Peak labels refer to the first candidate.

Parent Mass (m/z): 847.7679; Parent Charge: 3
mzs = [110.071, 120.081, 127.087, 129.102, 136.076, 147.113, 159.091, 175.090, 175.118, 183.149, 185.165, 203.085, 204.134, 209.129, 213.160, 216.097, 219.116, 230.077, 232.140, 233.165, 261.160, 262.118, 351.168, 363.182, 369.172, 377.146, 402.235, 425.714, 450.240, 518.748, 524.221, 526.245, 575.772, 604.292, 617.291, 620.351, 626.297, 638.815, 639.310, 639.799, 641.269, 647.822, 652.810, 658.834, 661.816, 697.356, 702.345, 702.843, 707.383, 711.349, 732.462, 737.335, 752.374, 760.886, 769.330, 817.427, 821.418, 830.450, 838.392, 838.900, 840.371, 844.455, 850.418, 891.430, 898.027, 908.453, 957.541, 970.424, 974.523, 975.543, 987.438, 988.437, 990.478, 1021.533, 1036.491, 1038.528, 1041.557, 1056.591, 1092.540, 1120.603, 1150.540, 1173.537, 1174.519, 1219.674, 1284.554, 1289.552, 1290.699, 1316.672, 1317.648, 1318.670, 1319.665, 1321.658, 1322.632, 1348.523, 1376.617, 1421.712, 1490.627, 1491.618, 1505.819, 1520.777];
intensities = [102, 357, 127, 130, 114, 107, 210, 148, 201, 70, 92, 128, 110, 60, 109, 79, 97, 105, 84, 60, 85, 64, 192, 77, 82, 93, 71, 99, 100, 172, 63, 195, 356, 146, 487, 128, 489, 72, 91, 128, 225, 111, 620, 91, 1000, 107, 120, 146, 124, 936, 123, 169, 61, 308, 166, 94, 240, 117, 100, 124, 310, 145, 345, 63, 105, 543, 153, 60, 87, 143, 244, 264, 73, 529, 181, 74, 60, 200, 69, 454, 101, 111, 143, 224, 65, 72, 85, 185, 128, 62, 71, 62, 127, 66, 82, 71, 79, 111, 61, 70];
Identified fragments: 661.816 is b12^2+, 711.349 is b13^2+, 652.810 is b12-H2O^2+, 908.453 is y9, 1021.533 is y10, 626.297 is b11^2+, 617.291 is b11-H2O^2+, 1120.603 is y11, 575.772 is b10^2+, 850.418 is b8, 760.886 is b14^2+, 821.418 is y8, 1219.674 is y12, 159.091 is imm. W, 351.168 is y3, 1036.491 is b9, 518.748 is b9^2+, 737.335 is b7, 957.541 is y10-CH4SO, 702.843 is b13-NH3^2+, 844.455 is y9-CH4SO, 129.102 is y1-H2O, 620.351 is y6, 1322.632 is b12, 707.383 is y7, 702.345 is b13-H2O^2+, 204.134 is y2, 213.160 is internal VL, 147.113 is y1, 110.071 is imm. H, 1150.540 is b10, 450.240 is y4, 425.714 is b8^2+, 817.427 is b15^2+, 185.165 is internal VL-CO, 1290.699 is y13, 369.172 is b7^2+, 216.097 is internal NT, 1421.712 is b13, 1520.777 is b14, 524.221 is b4, 891.430 is y9-NH3, 752.374 is b14-NH3^2+, 1505.819 is y15
Putative peptide: DRDHGGVLWNTAVVISNSGLVM(ox)GK [0.99]
Mods: oxidation on M22
Calculated monoisotopic mass: 2540.2806 Da
Explained intensity: 60%
Bonds covered: 17 of 23
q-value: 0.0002
From protein: Beta-ureidopropionase (Upb1, Q03248)
Position in protein: 170-193
Observed mass: 2540.282 Da

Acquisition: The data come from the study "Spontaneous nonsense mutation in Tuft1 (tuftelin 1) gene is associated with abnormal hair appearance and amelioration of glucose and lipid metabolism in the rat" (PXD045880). Species of origin: Rattus norvegicus. Proteins were digested with trypsin. Mass spectrometer Orbitrap Exploris 480, fragmentation HCD.